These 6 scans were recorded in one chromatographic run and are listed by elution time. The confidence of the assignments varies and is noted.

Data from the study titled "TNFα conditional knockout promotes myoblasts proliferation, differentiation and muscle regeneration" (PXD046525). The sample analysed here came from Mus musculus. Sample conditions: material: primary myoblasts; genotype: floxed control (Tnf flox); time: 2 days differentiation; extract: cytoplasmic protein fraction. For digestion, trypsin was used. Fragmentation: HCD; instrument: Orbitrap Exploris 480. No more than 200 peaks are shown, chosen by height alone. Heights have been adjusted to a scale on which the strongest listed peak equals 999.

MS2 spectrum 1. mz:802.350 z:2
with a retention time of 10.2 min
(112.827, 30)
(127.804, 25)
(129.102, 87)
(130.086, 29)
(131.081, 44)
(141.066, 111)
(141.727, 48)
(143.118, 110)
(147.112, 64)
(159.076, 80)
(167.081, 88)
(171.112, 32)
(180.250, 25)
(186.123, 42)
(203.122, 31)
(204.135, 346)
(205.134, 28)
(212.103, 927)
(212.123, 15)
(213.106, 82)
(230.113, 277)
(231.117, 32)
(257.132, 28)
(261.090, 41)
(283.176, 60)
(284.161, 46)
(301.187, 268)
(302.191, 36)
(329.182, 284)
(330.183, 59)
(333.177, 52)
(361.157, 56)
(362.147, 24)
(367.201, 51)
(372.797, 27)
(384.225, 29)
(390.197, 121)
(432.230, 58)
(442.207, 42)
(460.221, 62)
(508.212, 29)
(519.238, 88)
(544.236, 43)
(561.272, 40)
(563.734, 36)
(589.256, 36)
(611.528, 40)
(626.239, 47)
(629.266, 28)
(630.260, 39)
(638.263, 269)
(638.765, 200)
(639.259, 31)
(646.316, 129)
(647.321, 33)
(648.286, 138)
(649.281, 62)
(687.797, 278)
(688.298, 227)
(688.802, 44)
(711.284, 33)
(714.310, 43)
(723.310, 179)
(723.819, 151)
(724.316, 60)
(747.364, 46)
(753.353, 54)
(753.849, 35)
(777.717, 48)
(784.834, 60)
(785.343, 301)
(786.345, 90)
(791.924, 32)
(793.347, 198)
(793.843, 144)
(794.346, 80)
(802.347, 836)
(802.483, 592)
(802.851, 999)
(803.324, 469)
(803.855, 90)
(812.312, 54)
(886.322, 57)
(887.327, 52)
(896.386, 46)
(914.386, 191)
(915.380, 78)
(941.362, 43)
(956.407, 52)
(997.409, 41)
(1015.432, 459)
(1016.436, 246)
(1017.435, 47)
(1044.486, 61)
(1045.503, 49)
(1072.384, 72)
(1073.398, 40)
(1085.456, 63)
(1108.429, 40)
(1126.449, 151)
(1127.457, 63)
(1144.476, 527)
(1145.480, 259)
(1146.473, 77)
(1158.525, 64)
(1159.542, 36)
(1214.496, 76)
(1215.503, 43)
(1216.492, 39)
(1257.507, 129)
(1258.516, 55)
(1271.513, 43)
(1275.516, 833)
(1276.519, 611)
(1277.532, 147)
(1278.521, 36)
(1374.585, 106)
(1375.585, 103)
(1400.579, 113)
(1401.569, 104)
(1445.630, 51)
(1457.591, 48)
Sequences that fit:
1. GTAVMETEHEEGEGK [99%]
Share of listed intensity explained: 79%; Bond coverage: 13 of 14
Labelled peaks:
- y1-H2O, 129.102
- y1-NH3, 130.086
- a2, 131.081
- b2-H2O, 141.066
- int. AV-CO, 143.118
- y1, 147.112
- b2, 159.076
- int. AV, 171.112
- y2-H2O, 186.123
- int. VM-CO, 203.122
- y2, 204.135
- b3-H2O, 212.103
- b3-H2O+i, 213.106
- b3, 230.113
- int. VM, 231.117
- int. ME, 261.090
- a4, 301.187
- a4+i, 302.191
- b4, 329.182
- b4+i, 330.183
- y3, 333.177
- y4, 390.197
- a5, 432.230
- b5-H2O, 442.207
- b5, 460.221
- y9²⁺, 508.212
- y5, 519.238
- a6, 561.272
- y10-H2O²⁺, 563.734
- b6, 589.256
- y11-H2O²⁺, 629.266
- y11²⁺, 638.263
- y11²⁺+i, 638.765
- y6, 648.286
- y12²⁺, 687.797
- y12²⁺+i, 688.298
- y12²⁺+2i, 688.802
- y13-H2O²⁺, 714.310
- y13²⁺, 723.310
- y13²⁺+i, 723.819
- y13²⁺+2i, 724.316
- y7, 785.343
- y7+i, 786.345
- prec-H2O²⁺, 793.347
- prec-H2O²⁺+i, 793.843
- prec-H2O²⁺+2i, 794.346
- prec²⁺, 802.347
- prec²⁺+i, 802.851
- y8-H2O, 896.386
- y8, 914.386
- b9, 956.407
- y9-H2O, 997.409
- y9, 1015.432
- y9+i, 1016.436
- y9+2i, 1017.435
- b10, 1085.456
- y10-H2O, 1126.449
- y10-H2O+i, 1127.457
- y10, 1144.476
- y10+i, 1145.480
- b11, 1214.496
- b11+i, 1215.503
- y11-H2O, 1257.507
- y11-H2O+i, 1258.516
- b12, 1271.513
- y11, 1275.516
- y11+i, 1276.519
- y11+2i, 1277.532
- y12, 1374.585
- y12+i, 1375.585
- b13, 1400.579
- y13, 1445.630
- b14, 1457.591

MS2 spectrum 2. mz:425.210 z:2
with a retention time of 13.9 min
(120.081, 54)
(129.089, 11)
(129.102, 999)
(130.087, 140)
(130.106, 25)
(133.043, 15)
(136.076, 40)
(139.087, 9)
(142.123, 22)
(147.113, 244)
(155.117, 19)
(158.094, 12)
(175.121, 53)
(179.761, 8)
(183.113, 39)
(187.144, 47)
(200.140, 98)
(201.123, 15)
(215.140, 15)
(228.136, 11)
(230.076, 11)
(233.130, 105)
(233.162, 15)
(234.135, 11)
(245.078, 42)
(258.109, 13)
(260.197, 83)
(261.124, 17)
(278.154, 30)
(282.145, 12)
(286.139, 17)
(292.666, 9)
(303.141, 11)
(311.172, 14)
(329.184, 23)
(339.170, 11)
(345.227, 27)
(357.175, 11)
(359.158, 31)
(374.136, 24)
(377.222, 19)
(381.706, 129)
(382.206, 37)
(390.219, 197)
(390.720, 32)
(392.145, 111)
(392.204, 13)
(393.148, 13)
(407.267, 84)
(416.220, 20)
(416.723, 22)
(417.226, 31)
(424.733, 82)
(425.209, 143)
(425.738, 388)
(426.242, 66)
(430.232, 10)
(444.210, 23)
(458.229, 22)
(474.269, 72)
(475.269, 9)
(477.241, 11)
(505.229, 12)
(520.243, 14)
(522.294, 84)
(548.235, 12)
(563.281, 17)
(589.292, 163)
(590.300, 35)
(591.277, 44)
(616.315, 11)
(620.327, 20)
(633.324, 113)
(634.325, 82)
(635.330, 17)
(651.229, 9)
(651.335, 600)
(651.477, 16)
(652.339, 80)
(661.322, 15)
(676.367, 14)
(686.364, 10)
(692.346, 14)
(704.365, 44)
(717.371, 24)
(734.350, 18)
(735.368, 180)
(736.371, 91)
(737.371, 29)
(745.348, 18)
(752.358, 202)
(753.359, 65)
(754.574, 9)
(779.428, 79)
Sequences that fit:
1. PYDEGLR [75%]
Labelled peaks:
- imm. Y, 136.076
- y1-NH3, 158.094
- y1, 175.121
- a2, 233.130
- a2+i, 234.135
- b2, 261.124
- y3, 345.227
- prec²⁺, 425.209
- y4, 474.269
- y4+i, 475.269
- y5, 589.292
- y5+i, 590.300
- y6-H2O, 734.350
- y6, 752.358
- y6+i, 753.359
Probable co-eluting peptide: AKEDFLK [z=2] - y1 147.113, b2 200.140, y2 260.197, b3 329.184, y3 407.267, b4 444.210, y4 522.294, b5 591.277, y5 651.335, b6 704.365, y6 779.428

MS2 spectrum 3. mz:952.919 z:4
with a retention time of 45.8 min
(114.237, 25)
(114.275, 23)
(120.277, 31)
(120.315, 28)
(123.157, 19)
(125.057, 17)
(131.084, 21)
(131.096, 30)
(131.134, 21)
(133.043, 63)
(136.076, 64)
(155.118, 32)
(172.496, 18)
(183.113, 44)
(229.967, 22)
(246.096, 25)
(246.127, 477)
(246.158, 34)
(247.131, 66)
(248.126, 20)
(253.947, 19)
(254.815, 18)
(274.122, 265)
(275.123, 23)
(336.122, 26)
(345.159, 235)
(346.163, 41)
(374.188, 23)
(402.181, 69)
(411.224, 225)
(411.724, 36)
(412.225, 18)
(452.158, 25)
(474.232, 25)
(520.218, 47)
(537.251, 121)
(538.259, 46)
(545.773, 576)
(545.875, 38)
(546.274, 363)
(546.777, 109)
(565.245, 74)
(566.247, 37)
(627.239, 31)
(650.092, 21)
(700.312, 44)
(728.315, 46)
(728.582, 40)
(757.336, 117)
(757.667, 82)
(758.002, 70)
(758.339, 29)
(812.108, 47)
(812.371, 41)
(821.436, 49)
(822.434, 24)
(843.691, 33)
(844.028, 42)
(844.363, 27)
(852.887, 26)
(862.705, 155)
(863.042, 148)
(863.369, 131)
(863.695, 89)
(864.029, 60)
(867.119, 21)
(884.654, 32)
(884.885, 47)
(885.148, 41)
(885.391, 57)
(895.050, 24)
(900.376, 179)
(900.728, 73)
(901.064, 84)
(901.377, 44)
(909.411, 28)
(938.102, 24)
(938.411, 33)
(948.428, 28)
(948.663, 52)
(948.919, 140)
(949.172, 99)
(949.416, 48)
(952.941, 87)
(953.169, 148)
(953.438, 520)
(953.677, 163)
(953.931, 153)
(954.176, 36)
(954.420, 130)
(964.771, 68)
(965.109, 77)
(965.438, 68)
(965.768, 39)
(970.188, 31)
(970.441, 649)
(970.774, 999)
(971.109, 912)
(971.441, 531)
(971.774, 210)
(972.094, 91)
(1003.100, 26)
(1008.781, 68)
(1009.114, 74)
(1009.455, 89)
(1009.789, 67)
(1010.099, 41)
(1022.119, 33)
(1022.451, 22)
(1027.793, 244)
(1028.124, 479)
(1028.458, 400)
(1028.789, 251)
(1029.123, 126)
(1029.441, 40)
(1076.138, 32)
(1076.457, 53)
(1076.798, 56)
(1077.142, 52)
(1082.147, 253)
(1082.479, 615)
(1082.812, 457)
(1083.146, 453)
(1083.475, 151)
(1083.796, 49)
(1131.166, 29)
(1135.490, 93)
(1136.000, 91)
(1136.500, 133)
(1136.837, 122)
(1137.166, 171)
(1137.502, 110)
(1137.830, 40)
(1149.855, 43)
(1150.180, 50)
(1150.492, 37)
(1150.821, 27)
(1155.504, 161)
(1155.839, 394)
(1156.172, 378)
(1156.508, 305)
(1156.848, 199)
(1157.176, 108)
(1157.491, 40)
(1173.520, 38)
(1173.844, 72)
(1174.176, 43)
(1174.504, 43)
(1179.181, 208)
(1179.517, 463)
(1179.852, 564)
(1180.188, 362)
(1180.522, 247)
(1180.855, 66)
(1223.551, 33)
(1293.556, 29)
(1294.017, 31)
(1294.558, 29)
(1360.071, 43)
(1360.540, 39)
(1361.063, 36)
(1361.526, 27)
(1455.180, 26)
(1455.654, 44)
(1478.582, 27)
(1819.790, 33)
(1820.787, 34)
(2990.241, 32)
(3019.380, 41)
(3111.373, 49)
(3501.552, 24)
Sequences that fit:
1. C[Carbamidomethyl]LAGYYGDPIIGSGDHC[Carbamidomethyl]RPC[Carbamidomethyl]PC[Carbamidomethyl]PDGPDSGRQFAR [90%]
Share of listed intensity explained: 70%; Bond coverage: 15 of 33; Source protein: Laminin subunit beta-1 (Lamb1, P02469); Residues: 898-931
Labelled peaks:
- a1, 133.043
- imm. Y, 136.076
- a2, 246.127
- y2, 246.158
- a2+i, 247.131
- b2, 274.122
- b2+i, 275.123
- int. YGD, 336.122
- b3, 345.159
- b3+i, 346.163
- a4, 374.188
- b4, 402.181
- y7²⁺, 411.224
- y7²⁺+i, 411.724
- y7²⁺+2i, 412.225
- y10-NH3²⁺, 537.251
- y10²⁺, 545.773
- y10²⁺+i, 546.274
- y10²⁺+2i, 546.777
- b5, 565.245
- b5+i, 566.247
- a6, 700.312
- b6, 728.315
- y19³⁺, 757.336
- y19³⁺+i, 757.667
- y19³⁺+2i, 758.002
- y19³⁺+3i, 758.339
- y7, 821.436
- y7+i, 822.434
- y22³⁺, 843.691
- y22³⁺+i, 844.028
- y22³⁺+2i, 844.363
- y23³⁺, 862.705
- y23³⁺+i, 863.042
- y24³⁺, 900.376
- y25³⁺, 938.102
- prec-H2O⁴⁺, 948.428
- prec-NH3⁴⁺, 948.663
- prec-NH3⁴⁺+i, 948.919
- prec-NH3⁴⁺+2i, 949.172
- prec-NH3⁴⁺+3i, 949.416
- y26³⁺, 970.441
- y26³⁺+i, 970.774
- y26³⁺+2i, 971.109
- y26³⁺+3i, 971.441
- y27³⁺, 1008.781
- y27³⁺+i, 1009.114
- y27³⁺+2i, 1009.455
- y27³⁺+3i, 1009.789
- y28³⁺, 1027.793
- y28³⁺+i, 1028.124
- y28³⁺+2i, 1028.458
- y28³⁺+3i, 1028.789
- y29³⁺, 1082.147
- y29³⁺+i, 1082.479
- y29³⁺+2i, 1082.812
- y29³⁺+3i, 1083.146
- y19²⁺, 1135.490
- y19²⁺+i, 1136.000
- y19²⁺+2i, 1136.500
- y31³⁺, 1155.504
- y31³⁺+i, 1155.839
- y31³⁺+2i, 1156.172
- y31³⁺+3i, 1156.508
- y32³⁺, 1179.181
- y32³⁺+i, 1179.517
- y32³⁺+2i, 1179.852
- y32³⁺+3i, 1180.188
- y23²⁺, 1293.556
- b23-NH3²⁺, 1294.017
- b24²⁺, 1360.071
- y26²⁺, 1455.180

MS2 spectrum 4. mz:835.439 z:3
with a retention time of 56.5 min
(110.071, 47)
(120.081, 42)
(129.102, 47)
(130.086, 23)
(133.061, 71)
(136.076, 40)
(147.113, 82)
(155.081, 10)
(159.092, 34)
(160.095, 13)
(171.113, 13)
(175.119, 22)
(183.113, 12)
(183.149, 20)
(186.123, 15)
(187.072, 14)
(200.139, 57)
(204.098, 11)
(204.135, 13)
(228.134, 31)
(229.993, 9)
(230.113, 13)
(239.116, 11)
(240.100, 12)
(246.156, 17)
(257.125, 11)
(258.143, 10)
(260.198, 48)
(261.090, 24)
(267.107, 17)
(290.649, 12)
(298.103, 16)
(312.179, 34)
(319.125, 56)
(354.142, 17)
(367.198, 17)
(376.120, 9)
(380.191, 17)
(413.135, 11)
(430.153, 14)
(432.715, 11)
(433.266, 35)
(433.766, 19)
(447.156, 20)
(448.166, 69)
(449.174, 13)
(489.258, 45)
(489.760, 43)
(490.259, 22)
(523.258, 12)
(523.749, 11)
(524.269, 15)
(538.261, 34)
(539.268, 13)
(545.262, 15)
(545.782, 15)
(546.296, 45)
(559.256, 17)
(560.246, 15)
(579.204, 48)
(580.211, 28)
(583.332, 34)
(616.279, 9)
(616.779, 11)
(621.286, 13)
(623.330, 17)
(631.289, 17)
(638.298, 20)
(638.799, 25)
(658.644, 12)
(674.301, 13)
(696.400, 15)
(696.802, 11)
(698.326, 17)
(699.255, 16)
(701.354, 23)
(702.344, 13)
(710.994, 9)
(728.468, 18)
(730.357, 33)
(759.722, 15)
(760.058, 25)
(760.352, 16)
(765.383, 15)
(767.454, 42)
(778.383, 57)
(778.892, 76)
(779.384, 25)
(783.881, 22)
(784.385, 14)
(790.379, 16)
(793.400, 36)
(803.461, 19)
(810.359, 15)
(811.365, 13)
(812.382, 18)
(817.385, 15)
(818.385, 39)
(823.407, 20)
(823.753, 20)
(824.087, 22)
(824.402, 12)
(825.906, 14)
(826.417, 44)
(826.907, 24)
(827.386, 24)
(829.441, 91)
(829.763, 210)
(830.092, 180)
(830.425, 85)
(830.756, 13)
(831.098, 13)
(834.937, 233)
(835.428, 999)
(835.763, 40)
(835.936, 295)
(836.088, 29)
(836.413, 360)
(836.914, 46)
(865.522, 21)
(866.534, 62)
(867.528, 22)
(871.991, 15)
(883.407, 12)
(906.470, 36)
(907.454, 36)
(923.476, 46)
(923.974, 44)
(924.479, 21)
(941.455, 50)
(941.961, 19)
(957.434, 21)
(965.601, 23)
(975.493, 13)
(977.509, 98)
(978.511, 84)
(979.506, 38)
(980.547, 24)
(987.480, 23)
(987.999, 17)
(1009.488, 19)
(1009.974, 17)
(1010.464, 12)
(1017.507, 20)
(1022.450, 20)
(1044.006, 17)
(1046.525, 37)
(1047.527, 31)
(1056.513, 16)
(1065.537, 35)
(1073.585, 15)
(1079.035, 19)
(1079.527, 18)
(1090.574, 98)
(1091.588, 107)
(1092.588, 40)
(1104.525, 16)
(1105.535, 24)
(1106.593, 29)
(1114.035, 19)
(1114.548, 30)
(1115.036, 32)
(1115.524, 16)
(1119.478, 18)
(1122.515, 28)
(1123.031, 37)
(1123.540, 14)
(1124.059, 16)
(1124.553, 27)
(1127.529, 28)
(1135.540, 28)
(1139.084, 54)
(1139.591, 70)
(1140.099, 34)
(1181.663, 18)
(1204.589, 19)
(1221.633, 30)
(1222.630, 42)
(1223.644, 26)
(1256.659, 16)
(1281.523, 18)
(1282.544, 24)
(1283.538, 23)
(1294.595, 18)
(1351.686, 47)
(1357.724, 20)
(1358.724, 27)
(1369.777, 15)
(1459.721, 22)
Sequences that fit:
1. QVFEEEHHVLYLDHGGVIAAIK [90%]
Share of listed intensity explained: 21%; Bond coverage: 10 of 21; Source protein: VPS10 domain-containing receptor SorCS2 (Sorcs2, Q9EPR5); Residues: 556-577
Labelled peaks:
- imm. H, 110.071
- imm. F, 120.081
- y1-H2O, 129.102
- y1-NH3, 130.086
- imm. Y, 136.076
- y1, 147.113
- a2, 200.139
- b2, 228.134
- y2, 260.198
- y9²⁺, 433.266
- y9²⁺+i, 433.766
- b9-H2O²⁺, 559.256
- b10-NH3²⁺, 616.279
- b10-NH3²⁺+i, 616.779
- y8, 728.468
- y20³⁺, 759.722
- y20³⁺+i, 760.058
- y15²⁺, 803.461
- prec-H2O³⁺, 829.441
- prec-NH3³⁺, 829.763
- prec-NH3³⁺+i, 830.092
- prec-NH3³⁺+2i, 830.425
- prec-NH3³⁺+3i, 830.756
- y9, 865.522
- y16²⁺, 871.991
- y10, 980.547
- y19²⁺, 1065.537
- b19-NH3²⁺, 1079.035
- b20-H2O²⁺, 1114.035
- b20-NH3²⁺, 1114.548
- y20²⁺, 1139.084
- y20²⁺+i, 1139.591
- y20²⁺+2i, 1140.099
- y13, 1369.777

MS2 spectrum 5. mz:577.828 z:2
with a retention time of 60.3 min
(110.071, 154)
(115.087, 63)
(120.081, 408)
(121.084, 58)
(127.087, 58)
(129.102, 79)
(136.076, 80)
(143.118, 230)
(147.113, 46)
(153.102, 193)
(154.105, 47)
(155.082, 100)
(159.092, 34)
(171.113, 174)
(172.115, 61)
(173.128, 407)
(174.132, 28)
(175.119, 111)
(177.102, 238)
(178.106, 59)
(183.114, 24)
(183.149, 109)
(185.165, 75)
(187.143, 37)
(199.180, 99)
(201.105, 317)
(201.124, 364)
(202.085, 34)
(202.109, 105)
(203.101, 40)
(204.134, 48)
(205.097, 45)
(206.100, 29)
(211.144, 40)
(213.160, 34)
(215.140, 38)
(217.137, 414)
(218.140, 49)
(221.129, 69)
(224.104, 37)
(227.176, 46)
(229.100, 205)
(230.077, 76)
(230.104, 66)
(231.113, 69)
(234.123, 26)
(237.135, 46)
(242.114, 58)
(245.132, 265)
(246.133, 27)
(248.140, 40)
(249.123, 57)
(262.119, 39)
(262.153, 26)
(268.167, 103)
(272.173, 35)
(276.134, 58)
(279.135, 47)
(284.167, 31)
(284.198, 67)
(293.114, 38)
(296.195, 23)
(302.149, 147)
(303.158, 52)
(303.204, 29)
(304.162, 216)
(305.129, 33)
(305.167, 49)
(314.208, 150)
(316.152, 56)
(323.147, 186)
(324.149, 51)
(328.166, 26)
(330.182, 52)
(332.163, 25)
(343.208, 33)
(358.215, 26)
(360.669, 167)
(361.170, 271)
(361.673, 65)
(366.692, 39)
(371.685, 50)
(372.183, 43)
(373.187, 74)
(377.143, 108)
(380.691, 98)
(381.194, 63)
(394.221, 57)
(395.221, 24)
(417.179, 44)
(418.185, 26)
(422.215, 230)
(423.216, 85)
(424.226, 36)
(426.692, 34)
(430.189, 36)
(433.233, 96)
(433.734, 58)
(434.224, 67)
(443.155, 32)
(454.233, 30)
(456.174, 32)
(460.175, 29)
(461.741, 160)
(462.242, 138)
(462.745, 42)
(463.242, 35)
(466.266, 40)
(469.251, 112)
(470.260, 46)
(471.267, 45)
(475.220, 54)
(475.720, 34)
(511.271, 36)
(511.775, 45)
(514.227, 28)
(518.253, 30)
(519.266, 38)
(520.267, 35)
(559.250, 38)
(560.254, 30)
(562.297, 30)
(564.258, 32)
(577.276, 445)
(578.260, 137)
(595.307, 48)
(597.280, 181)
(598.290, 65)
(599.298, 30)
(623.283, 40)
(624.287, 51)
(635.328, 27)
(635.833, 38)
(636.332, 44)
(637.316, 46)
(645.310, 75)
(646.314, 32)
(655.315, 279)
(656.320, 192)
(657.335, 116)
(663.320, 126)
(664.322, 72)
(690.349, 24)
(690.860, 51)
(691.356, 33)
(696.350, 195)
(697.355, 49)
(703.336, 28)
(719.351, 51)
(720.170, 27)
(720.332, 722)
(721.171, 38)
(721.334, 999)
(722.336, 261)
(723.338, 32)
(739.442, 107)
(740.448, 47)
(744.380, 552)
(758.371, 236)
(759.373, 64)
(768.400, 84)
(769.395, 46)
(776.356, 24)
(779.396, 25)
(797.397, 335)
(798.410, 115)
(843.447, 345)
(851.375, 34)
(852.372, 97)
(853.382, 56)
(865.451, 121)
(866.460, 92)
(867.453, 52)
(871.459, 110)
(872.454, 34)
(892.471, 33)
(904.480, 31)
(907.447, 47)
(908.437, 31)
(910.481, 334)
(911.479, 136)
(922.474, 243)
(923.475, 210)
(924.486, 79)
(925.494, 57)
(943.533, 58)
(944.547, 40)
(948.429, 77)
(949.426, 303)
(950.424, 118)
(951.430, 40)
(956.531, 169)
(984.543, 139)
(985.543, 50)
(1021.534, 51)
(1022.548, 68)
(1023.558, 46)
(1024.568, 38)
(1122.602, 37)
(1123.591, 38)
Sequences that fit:
1. AVLLYEYVGK [90%]
Share of listed intensity explained: 9%; Bond coverage: 8 of 9; Source protein: Protein NATD1 (Natd1, Q9DBW3); Residues: 38-47
Labelled peaks:
- y1-H2O, 129.102
- imm. Y, 136.076
- a2, 143.118
- y1, 147.113
- b2-H2O, 153.102
- b2-H2O+i, 154.105
- b2, 171.113
- y2, 204.134
- b3, 284.198
- y3, 303.204
- y4, 466.266
- y5, 595.307
- y6, 758.371
- y6+i, 759.373
- y7, 871.459
- y8, 984.543
- y8+i, 985.543
Probable co-eluting peptide: GQHVPGSPFQFTVGPLGEGGAHK [z=4] - b3 323.147, b4 422.215, y5 469.251, b5 519.266, y7 655.315, b7 663.320, y8 768.400, y9 865.451, b9 907.447, y10 922.474

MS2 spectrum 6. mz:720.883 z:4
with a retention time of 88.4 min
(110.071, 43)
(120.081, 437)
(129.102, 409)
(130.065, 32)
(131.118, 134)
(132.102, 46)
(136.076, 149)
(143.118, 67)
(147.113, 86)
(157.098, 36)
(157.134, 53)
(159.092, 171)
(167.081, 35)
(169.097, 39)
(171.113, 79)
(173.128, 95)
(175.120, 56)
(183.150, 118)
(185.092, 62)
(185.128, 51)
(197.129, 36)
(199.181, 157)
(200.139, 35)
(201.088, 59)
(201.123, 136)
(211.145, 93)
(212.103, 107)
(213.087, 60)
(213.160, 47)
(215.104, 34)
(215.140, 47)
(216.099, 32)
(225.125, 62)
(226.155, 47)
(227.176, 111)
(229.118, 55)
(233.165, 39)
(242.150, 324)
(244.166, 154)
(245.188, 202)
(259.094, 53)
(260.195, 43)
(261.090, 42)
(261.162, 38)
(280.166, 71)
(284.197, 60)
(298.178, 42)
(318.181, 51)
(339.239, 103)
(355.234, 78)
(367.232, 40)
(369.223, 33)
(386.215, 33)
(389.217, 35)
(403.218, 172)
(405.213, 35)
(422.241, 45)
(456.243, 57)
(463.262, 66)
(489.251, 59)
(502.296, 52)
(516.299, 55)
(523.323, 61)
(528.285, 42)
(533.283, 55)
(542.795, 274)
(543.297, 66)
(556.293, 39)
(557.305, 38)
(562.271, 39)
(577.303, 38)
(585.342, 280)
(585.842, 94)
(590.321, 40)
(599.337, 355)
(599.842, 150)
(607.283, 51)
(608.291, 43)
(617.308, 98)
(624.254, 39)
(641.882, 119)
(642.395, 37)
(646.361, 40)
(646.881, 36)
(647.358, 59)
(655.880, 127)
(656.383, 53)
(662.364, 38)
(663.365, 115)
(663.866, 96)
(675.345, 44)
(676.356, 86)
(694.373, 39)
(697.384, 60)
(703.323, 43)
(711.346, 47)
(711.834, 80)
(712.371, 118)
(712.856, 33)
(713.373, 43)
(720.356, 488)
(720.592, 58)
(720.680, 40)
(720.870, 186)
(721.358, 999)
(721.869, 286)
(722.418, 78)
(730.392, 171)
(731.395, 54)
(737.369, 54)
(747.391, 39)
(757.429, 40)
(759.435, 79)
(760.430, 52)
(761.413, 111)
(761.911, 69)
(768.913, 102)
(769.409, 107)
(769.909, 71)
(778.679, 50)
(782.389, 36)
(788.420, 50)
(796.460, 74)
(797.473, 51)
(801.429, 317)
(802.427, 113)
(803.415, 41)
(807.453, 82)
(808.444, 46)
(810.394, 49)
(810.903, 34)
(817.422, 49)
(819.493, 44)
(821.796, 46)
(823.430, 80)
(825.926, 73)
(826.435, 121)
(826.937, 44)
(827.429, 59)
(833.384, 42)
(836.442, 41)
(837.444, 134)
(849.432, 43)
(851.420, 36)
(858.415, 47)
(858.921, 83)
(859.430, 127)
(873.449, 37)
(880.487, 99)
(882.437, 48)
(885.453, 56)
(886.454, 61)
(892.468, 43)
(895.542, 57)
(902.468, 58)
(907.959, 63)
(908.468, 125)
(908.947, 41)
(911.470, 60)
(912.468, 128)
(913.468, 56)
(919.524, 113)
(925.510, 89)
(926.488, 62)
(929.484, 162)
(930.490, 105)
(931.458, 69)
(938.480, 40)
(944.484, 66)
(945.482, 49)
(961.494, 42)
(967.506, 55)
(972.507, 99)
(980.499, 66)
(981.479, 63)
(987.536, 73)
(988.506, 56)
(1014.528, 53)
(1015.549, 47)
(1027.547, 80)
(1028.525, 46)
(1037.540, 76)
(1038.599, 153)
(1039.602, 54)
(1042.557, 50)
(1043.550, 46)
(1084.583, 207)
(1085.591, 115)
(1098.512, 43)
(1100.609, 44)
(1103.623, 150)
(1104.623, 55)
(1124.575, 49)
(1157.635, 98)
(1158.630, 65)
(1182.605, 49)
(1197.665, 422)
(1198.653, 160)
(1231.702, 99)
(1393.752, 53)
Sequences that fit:
1. LQLFIQEVNHAVEETSLQALQNMPK [99%]
Share of listed intensity explained: 19%; Bond coverage: 12 of 24; Source protein: Conserved oligomeric Golgi complex subunit 7 (Cog7, Q3UM29); Residues: 44-68
Labelled peaks:
- imm. H, 110.071
- imm. F, 120.081
- y1-H2O, 129.102
- y1, 147.113
- b2-NH3, 225.125
- y2-H2O, 226.155
- b2, 242.150
- y2, 244.166
- b3, 355.234
- int. QLF, 389.217
- y4, 489.251
- y5, 617.308
- b11²⁺, 647.358
- y6, 730.392
- y6+i, 731.395
- b13²⁺, 761.413
- b13²⁺+i, 761.911
- y7, 801.429
- y7+i, 802.427
- b14-NH3²⁺, 817.422
- b14²⁺, 825.926
- y8-NH3, 912.468
- y8-NH3+i, 913.468
- y8, 929.484
- y8+i, 930.490
- b17-H2O²⁺, 967.506